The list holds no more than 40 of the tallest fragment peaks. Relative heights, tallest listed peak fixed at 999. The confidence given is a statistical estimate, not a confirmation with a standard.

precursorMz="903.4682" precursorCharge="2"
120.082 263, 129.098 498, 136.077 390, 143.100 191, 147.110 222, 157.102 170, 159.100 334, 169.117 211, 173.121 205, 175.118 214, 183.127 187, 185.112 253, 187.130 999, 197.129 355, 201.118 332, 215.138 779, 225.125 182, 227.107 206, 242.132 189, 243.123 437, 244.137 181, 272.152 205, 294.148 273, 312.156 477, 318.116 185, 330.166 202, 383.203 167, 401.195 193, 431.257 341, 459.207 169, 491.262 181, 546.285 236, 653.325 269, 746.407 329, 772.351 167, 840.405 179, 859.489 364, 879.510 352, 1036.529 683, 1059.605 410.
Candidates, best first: {"EISVGNAVPVWYNMVK": "90%"}
Intensity explained: 29% | Backbone bonds with an ion: 5 of 15 | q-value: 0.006
Fragment assignments: 147.110 y1, 491.262 y4, 840.405 y6, 1036.529 y8, 330.166 b3, 225.125 b2-H2O, 312.156 b3-H2O, 653.325 b7-H2O, 215.138 a2, 136.077 imm. Y

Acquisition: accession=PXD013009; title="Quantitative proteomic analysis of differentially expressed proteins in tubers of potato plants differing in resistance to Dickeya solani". The origin of the sample is Solanum tuberosum. The study compares tuber proteomes of potato cultivars and diploid Solanum hybrid clones that are highly resistant or susceptible to the soft-rot bacterium Dickeya solani. Tubers were wounded and inoculated with bacteria, mock-inoculated with water, or left intact, and sampled 8 hours later for label-free proteomics. The sample: material: tuber tissue. The protease here was trypsin. The experiment used Q Exactive as its mass spectrometer.